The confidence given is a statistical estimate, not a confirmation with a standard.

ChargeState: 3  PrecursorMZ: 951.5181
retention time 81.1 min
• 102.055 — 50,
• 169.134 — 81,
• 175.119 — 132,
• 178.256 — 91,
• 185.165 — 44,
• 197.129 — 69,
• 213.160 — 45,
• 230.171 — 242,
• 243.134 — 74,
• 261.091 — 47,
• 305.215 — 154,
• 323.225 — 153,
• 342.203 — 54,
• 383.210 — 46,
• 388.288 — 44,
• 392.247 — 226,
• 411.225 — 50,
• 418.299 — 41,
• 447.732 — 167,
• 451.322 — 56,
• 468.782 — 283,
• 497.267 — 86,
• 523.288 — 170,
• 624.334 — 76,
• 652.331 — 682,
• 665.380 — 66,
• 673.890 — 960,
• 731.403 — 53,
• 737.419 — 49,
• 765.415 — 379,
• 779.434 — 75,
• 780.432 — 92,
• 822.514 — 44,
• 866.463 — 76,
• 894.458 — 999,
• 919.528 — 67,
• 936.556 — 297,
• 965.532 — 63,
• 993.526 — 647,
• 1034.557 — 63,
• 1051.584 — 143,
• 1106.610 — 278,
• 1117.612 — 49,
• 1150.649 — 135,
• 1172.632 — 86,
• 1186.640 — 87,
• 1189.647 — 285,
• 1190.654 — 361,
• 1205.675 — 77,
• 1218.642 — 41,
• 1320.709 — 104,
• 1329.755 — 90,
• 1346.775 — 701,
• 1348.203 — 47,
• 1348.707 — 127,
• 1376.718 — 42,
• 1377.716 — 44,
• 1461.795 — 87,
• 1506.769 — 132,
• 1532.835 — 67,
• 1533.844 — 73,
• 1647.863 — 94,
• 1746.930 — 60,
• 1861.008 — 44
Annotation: 175.119 (y1) | 822.514 (y4) | 936.556 (y5) | 468.782 (y5^2+) | 1051.584 (y6) | 1150.649 (y7) | 1346.775 (y9) | 673.890 (y9^2+) | 1461.795 (y10) | 731.403 (y10^2+) | 1532.835 (y11) | 1647.863 (y12) | 1746.930 (y13) | 392.247 (b1) | 523.288 (b2) | 652.331 (b3) | 765.415 (b4) | 894.458 (b5) | 993.526 (b6) | 1106.610 (b7) | 1205.675 (b8) | 1320.709 (b9) | 1506.769 (b11) | 919.528 (y5-NH3) | 1034.557 (y6-NH3) | 1329.755 (y9-NH3) | 665.380 (y9-NH3^2+) | 624.334 (a3) | 737.419 (a4) | 866.463 (a5) | 965.532 (a6) | 169.134 (int(PV-CO)) | 185.165 (int(VL-CO)) | 197.129 (int(PV)) | 213.160 (int(VL)) | 243.134 (int(EI)) | 261.091 (int(ME)) | 342.203 (int(IEV)) | 411.225 (int(DPVV)) | 102.055 (Imm-E) | 305.215 (whole tag) | 1533.844 (y11 M+1)
Plausible peptides: {"[TMTpro]-SMEIEVLVDADPVVDNSQK[TMTpro]R": "very high, 99%"}
Intensity explained: 78%
Backbone bonds with an ion: 16 of 19
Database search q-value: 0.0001
Source protein: Cytosolic acyl coenzyme A thioester hydrolase (Acot7, Q91V12)
Taxon: Mus musculus
Neutral mass: 2851.532 Da

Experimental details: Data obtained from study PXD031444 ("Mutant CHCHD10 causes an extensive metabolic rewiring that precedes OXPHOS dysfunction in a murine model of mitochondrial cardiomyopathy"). The sample is from Mus musculus. Peptides were produced with trypsin as the protease. MS2 spectra: HCD, acquired on Orbitrap Fusion Lumos.